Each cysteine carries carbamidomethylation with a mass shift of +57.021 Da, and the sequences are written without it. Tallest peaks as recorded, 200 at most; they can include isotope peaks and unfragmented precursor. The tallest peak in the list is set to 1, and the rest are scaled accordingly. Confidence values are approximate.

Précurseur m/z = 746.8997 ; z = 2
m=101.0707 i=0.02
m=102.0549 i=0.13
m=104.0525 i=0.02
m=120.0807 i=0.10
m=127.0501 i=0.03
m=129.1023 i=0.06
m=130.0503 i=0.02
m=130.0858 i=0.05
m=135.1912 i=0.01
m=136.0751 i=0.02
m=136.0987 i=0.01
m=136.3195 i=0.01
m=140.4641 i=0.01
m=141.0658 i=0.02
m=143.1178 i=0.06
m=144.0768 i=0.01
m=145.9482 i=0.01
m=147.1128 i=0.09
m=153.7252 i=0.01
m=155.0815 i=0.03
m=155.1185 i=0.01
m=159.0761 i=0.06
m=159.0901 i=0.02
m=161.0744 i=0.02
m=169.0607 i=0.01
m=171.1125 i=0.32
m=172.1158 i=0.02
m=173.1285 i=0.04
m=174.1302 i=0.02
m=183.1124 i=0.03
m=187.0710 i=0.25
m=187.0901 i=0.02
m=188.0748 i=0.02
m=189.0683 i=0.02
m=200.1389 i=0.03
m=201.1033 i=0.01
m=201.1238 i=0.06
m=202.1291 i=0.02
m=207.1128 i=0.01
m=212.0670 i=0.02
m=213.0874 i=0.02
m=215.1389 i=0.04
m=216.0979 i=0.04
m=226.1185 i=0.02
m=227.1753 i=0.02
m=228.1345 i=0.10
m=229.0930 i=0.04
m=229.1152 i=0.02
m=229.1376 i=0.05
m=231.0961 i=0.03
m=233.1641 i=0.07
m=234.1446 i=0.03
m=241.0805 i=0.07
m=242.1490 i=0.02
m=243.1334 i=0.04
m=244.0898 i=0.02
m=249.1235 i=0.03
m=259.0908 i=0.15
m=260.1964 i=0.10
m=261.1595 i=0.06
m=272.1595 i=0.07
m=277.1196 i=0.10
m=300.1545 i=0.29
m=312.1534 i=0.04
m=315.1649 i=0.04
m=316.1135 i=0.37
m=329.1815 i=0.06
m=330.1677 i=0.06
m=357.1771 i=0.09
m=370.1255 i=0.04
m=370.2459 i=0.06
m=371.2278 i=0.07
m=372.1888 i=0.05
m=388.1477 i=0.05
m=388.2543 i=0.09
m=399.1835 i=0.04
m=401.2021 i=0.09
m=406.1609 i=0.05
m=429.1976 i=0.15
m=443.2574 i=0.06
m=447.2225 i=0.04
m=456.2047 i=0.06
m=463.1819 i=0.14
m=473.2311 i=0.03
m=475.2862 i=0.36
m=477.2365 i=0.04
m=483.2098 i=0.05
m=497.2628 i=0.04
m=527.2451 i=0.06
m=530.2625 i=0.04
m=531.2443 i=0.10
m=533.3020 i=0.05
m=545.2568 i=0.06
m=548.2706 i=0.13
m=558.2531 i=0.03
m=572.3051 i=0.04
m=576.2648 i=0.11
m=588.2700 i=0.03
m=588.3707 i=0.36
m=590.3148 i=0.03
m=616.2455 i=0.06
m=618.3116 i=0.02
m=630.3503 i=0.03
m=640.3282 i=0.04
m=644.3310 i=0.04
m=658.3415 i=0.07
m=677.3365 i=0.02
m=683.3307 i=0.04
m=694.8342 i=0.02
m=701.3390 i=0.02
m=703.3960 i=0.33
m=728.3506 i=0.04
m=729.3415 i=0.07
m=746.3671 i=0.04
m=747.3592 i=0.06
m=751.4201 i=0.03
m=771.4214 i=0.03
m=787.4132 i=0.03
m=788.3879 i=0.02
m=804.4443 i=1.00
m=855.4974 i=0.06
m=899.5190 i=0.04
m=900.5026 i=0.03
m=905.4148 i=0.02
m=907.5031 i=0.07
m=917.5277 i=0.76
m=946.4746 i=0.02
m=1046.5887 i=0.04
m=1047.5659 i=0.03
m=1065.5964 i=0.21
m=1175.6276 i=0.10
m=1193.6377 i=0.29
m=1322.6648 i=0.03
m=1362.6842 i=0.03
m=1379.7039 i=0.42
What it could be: {"IGEEFLTDLSQLK": "99%"}
Modified residues: none; Theoretical neutral mass: 1491.7821 Da; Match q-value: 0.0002; Observed mass: 1491.785 Da
What each peak is: 101.07 (imm Q) | 102.05 (imm E) | 120.08 (imm F) | 129.10 (y1-H2O) | 130.09 (y1-NH3) | 143.12 (a2) | 147.11 (y1) | 159.08 (internal-GE-CO) | 169.06 (internal-GE-H2O) | 171.11 (b2) | 172.12 (b2 M+1) | 173.13 (internal-LS-CO) | 183.11 (internal-LS-H2O) | 187.07 (internal-GE) | 188.07 (internal-GE M+1) | 201.12 (internal-LS) | 202.13 (internal-LS M+1) | 215.14 (internal-LT) | 216.10 (internal-SQ) | 231.10 (internal-EE-CO) | 233.16 (internal-FL-CO) | 241.08 (internal-EE-H2O) | 242.15 (internal-QL) | 249.12 (internal-EF-CO) | 259.09 (internal-EE) | 260.20 (y2) | 261.16 (internal-FL) | 272.16 (a3) | 277.12 (internal-EF) | 300.15 (b3) | 312.15 (internal-LTD-H2O) | 316.11 (internal-GEE) | 329.18 (internal-LSQ) | 330.17 (internal-LTD) | 370.25 (y3-H2O) | 371.23 (y3-NH3) | 388.15 (internal-EEF-H2O) | 388.25 (y3) | 401.20 (a4) | 406.16 (internal-EEF) | 429.20 (b4) | 463.18 (internal-GEEF) | 475.29 (y4) | 477.24 (internal-FLTD) | 548.27 (a5) | 558.25 (b5-H2O) | 576.26 (b5) | 588.37 (y5) | 703.40 (y6) | 787.41 (y7-NH3) | 804.44 (y7) | 899.52 (y8-H2O) | 900.50 (y8-NH3) | 905.41 (b8) | 917.53 (y8) | 1046.59 (y9-H2O) | 1047.57 (y9-NH3) | 1175.63 (y10-H2O) | 1193.64 (y10) | 1362.68 (y12-NH3) | 1379.70 (y12)

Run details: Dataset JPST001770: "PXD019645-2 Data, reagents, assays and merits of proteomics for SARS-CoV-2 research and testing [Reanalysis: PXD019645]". Cleavage enzyme: trypsin. Data were collected on Orbitrap Fusion Lumos.